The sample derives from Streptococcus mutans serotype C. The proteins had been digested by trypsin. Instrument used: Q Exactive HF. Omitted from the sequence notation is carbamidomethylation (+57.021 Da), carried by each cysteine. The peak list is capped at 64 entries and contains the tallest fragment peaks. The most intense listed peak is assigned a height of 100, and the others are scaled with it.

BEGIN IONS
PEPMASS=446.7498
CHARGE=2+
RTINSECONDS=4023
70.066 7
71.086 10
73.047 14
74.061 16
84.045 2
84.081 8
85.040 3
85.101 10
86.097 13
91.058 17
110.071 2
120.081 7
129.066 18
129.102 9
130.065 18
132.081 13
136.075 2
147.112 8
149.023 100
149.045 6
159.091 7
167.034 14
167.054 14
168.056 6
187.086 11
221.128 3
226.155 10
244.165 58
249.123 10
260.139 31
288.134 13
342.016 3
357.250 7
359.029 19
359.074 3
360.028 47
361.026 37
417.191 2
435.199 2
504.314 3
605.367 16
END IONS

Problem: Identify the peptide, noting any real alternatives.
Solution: TWTFLPK (prob. 0.99)

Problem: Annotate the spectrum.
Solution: 70.066: immonium P, 74.061: a1, 84.081: immonium K-NH3, 86.097: immonium L/I, 120.081: immonium F, 129.102: y1-H2O, 147.112: y1, 159.091: immonium W, 226.155: y2-H2O, 244.165: y2, 260.139: a2, 288.134: b2, 357.250: y3, 417.191: WTF-H2O internal, 435.199: WTF internal, 504.314: y4, 605.367: y5

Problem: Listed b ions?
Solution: b2.

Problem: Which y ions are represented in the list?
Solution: y1, y2, y3, y4 and y5.

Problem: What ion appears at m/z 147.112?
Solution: m/z 147.112, ion y1, the last residue (K), charge 1+.